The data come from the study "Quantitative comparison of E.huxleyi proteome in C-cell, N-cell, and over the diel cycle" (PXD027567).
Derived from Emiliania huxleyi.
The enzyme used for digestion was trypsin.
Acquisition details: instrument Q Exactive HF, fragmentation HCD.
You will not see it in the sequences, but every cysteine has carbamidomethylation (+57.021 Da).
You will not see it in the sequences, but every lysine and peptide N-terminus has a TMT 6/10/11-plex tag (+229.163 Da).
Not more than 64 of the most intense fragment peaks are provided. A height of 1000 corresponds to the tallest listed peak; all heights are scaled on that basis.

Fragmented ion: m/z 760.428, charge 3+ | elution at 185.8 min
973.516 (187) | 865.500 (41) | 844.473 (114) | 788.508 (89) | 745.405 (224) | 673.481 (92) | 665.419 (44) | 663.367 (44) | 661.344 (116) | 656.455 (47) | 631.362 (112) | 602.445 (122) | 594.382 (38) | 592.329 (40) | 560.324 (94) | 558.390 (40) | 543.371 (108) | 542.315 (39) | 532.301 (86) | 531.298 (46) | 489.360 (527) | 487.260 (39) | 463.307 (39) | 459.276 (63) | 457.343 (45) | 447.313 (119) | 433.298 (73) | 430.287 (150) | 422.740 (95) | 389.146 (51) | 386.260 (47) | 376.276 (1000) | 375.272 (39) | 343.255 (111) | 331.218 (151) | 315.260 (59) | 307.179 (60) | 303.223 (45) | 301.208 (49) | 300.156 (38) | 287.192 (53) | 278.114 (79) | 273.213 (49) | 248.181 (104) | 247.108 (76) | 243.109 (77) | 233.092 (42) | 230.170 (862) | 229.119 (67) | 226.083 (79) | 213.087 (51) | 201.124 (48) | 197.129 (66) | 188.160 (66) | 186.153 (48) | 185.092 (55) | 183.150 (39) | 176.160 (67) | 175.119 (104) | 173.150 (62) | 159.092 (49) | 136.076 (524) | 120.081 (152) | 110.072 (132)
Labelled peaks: 136.076 is imm(Y), 201.124 is internal VE-CO, 229.119 is internal VE, 230.170 is cleaved tag, 243.109 is internal NQ, 278.114 is internal YN, 300.156 is internal IDA, 303.223 is a1, 331.218 is b1, 376.276 is y1, 459.276 is b2, 489.360 is y2, 542.315 is b3-H2O, 560.324 is b3, 602.445 is y3, 631.362 is b4, 656.455 is y4-NH3, 673.481 is y4, 745.405 is b5, 788.508 is y5, 844.473 is b6, 973.516 is b7
Rank 1: TQTANVEYNQIDALLK
Confidence: very strong
Formula: C95[13C]8H169N23[15N]2O32